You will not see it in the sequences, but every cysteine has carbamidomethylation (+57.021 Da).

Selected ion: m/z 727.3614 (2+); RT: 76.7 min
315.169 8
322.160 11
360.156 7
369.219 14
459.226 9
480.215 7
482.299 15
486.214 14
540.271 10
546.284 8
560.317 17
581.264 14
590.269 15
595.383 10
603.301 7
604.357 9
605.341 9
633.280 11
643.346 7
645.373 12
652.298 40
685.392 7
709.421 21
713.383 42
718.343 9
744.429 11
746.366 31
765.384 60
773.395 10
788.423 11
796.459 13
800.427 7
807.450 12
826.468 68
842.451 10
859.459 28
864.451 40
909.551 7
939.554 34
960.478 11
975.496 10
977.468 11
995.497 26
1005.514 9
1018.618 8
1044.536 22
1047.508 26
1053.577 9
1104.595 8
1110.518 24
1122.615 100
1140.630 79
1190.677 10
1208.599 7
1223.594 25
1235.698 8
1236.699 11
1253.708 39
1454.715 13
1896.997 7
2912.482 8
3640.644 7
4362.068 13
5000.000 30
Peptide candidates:
1. MVIDMVLATDMSK, very strong
PTMs: none
Precursor error: +3.9 ppm
Share of listed intensity explained: 24%
Residues whose order the peaks leave open: M1-V2, D10-K13
Ions assigned: 765.384: y7, 652.298: y6, 864.451: y8, 995.497: y9, 1223.594: y11, 1110.518: y10, 590.269: b5, 581.264: y5, 977.468: y9-H2O, 718.343: prec-H2O(2+), 459.226: b4, 480.215: y4, 603.301: y11-H2O(2+)

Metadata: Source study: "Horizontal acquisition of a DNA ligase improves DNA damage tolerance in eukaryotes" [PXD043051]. The specimen is from Adineta vaga. Conditions of this sample: material: whole animal soluble protein extract. Proteins were proteolysed with trypsin. Acquisition instrument: timsTOF Pro.